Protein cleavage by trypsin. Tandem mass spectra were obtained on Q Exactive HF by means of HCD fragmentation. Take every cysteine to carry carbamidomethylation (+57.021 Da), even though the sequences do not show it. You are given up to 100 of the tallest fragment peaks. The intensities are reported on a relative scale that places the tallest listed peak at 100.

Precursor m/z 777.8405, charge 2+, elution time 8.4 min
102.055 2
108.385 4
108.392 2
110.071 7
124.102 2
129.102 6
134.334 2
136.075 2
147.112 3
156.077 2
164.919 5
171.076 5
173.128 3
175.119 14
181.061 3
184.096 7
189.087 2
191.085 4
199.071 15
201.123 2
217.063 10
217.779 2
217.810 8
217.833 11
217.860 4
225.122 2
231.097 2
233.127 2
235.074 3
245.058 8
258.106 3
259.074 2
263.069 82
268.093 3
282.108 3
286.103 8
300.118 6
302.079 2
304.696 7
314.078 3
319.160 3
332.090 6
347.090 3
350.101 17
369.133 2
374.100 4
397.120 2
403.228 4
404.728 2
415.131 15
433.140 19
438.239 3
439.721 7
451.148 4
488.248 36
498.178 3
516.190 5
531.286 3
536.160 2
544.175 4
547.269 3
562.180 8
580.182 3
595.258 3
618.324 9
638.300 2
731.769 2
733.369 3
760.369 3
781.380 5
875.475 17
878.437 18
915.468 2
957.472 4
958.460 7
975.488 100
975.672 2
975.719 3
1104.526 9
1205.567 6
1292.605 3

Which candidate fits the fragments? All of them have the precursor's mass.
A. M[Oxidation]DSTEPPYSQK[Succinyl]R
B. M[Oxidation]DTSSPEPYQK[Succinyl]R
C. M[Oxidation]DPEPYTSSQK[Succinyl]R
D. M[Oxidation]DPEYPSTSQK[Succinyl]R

It's A: M[Oxidation]DSTEPPYSQK[Succinyl]R. Count the b and y ions that match: 16 for A, 7 for B, 6 for C and 6 for D.

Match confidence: 99%
Assignments:
102.06 → Imm-E
136.08 → Imm-Y
171.08 → ST-H2O internal
175.12 → y1+
189.09 → ST internal
199.07 → b2-CH4SO+
231.10 → TE internal
235.07 → a2+
245.06 → b2-H2O+
263.07 → b2+
286.10 → b3-CH4SO+
332.09 → b3-H2O+
350.10 → b3+
403.23 → y2+
433.14 → b4-H2O+
439.72 → y6++
451.15 → b4+
488.25 → y7++
516.19 → b5-CH4SO+
531.29 → y3+
562.18 → b5-H2O+
580.18 → b5+
618.32 → y4+
638.30 → y10-NH3++
781.38 → y5+
878.44 → y6+
957.47 → y7-H2O+
958.46 → y7-NH3+
975.49 → y7+
1104.53 → y8+
1205.57 → y9+
1292.61 → y10+